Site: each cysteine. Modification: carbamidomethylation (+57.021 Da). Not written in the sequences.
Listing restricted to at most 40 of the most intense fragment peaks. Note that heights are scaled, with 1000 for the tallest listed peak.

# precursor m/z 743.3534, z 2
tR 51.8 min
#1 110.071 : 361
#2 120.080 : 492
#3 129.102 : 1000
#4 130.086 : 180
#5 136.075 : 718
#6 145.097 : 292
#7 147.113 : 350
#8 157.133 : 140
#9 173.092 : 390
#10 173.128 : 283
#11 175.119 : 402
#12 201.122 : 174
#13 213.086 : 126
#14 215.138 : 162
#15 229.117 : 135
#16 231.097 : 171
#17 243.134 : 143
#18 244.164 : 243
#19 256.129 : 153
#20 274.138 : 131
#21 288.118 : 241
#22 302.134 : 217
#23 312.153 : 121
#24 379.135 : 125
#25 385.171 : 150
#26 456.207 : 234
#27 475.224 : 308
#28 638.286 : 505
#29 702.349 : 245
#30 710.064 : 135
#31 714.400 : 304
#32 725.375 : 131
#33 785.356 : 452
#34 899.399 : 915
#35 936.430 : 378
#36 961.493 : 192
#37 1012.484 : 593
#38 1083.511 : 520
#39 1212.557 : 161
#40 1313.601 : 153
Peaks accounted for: 175.119 (y1+); 475.224 (y4+); 638.286 (y5+); 785.356 (y6+); 899.399 (y7+); 1012.484 (y8+); 1083.511 (y9+); 1212.557 (y10+); 1313.601 (y11+); 173.092 (b2+); 274.138 (b3+); 256.129 (b3-H2O+); 385.171 (b4-H2O+); 456.207 (b5-H2O+); 145.097 (a2+); 213.086 (int. TE-H2O); 231.097 (int. TE); 302.134 (int. ATE); 120.080 (Imm-F); 136.075 (Imm-Y)
Candidate: TATEALNFYGNER - 0.99
Modified residues: none
Calculated mass: 1484.6896 Da
Explained intensity: 58%
Bonds covered: 9 of 12
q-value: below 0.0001
Residues the ladder does not order: T1-A2, G10-E12

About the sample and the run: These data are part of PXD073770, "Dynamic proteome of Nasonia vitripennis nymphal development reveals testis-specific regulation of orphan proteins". The sample was taken from Nasonia vitripennis. Digestion protease: trypsin. Data acquired on Q Exactive HF.